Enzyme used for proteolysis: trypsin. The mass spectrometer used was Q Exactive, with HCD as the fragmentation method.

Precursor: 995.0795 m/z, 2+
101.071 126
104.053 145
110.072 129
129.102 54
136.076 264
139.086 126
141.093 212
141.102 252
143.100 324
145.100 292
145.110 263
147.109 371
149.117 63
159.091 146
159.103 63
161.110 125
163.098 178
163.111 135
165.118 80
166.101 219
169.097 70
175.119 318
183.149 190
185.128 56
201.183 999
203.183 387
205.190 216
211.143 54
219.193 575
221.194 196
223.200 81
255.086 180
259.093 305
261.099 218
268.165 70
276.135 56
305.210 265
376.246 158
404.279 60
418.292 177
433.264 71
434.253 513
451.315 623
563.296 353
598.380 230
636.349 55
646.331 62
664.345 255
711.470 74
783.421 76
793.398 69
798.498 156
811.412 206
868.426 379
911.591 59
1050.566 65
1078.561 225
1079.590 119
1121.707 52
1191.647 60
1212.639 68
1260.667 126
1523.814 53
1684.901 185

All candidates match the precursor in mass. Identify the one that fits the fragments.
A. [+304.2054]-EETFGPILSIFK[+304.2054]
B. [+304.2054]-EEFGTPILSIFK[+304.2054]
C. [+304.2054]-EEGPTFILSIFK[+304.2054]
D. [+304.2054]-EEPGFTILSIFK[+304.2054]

A
Matched b and y ions by option: 13 for A, 11 for B, 9 for C and 9 for D.

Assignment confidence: 99%
Fragment assignments:
- 451.315: y1
- 434.253: b1
- 868.426: b5
- 563.296: b2
- 305.210: intact tag
- 664.345: b3
- 598.380: y2
- 1078.561: b7
- 811.412: b4
- 798.498: y4
- 1260.667: b9-H2O
- 711.470: y3
- 268.165: internal GPI
- 793.398: b4-H2O
- 1050.566: a7
- 646.331: b3-H2O
- 1191.647: b8
- 911.591: y5
- 636.349: a3
- 1121.707: y7